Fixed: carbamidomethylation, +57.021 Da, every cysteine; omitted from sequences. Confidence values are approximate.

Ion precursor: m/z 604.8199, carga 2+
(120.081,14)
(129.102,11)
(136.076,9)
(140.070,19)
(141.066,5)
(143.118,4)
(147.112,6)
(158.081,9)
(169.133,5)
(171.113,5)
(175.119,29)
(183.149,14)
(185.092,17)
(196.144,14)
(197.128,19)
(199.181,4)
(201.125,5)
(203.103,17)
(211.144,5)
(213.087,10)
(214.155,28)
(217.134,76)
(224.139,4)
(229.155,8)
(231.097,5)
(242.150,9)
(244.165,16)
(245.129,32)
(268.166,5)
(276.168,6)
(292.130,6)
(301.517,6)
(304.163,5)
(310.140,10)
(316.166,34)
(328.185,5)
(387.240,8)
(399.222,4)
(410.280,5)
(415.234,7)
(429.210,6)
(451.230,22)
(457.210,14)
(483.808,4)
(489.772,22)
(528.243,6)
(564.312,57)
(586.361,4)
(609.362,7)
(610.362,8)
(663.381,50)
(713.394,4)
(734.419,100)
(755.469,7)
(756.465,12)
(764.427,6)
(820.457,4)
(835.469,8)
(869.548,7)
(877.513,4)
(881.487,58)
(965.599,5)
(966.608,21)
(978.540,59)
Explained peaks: 175.119 is y1 +R, 304.163 is y2 +E, 451.230 is y3 +F, 564.312 is y4 +L, 663.381 is y5 +V, 734.419 is y6 +A, 881.487 is y7 +F, 978.540 is y8 +P, 489.772 is y8^2, 231.097 is b2 +ET, 213.087 is b2-18, 310.140 is b3-18, 457.210 is b4-18, 528.243 is b5-18, 203.103 is a2, 143.118 is internal-AV-28, 171.113 is internal-AV, 217.134 is internal-PF-28, 245.129 is internal-PF, 316.166 is internal-PFA, 415.234 is internal-PFAV, 120.081 is imm(F)
Peptide candidates:
#1 ETPFAVLFER (confident, 99%)
Calculated mass: 1207.6237 Da; Mass error: +1.3 ppm; Matched intensity: 64%; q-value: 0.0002; Observed mass: 1207.625 Da; Order taken from the database: E1-T2

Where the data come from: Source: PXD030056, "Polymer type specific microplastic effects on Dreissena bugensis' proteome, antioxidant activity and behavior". Sample from Dreissena rostriformis bugensis. Proteins were proteolysed with trypsin. Tandem mass spectra were obtained on Q Exactive HF-X.